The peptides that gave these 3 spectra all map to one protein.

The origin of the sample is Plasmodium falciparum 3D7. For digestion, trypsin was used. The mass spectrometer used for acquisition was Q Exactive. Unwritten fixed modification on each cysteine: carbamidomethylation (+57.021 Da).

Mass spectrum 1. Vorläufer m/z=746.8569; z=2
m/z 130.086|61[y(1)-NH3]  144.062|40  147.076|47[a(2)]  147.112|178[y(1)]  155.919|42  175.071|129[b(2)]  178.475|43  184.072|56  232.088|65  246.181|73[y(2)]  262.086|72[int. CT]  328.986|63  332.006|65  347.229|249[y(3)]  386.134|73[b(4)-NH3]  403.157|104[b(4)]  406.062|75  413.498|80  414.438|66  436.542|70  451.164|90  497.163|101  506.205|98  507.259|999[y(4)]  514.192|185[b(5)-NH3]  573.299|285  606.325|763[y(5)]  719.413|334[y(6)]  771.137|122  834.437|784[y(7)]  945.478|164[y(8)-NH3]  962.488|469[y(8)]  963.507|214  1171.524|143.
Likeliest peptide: SSNNQQDIVCTVK (very strong, 99%)

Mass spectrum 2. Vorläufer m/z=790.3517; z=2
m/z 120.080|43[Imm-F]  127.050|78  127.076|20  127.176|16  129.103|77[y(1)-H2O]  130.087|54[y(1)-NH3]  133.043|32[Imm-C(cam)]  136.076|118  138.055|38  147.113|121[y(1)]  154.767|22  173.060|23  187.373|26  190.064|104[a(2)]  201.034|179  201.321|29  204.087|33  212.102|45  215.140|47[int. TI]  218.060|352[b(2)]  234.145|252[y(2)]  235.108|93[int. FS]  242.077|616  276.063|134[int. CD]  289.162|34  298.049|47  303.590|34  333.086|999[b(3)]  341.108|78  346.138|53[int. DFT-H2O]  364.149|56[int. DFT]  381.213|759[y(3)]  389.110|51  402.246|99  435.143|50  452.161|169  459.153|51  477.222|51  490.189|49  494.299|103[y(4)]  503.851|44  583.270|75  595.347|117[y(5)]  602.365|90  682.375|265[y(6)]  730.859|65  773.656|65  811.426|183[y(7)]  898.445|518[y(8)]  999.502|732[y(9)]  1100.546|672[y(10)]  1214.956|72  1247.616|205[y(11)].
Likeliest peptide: GCDFTTSESTIFSK (very strong, 99%)

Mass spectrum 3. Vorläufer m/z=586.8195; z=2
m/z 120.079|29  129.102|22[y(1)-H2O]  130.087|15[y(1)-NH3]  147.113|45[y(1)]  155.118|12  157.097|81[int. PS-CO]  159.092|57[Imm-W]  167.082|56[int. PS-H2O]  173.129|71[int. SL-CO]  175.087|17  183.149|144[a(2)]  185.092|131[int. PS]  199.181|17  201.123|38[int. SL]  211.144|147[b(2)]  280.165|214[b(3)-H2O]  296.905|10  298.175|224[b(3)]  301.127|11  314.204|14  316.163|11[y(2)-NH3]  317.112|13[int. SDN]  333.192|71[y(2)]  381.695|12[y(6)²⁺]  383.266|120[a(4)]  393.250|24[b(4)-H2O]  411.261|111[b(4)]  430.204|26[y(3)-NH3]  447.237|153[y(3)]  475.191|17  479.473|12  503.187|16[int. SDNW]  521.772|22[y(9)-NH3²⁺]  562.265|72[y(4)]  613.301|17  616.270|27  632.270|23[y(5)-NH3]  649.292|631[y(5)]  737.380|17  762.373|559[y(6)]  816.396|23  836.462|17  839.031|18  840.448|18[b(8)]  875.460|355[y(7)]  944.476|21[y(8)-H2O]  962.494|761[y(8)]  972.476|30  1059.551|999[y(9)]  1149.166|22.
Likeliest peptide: LPSLISDNWK (very strong, 99%)

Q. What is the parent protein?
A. Merozoite surface protein P12 (PF12, C6KSX0).

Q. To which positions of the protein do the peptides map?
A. GCDFTTSESTIFSK (178-191), SSNNQQDIVCTVK (202-214), LPSLISDNWK (272-281).

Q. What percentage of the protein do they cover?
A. Coverage: 37 of 347 residues, 11%.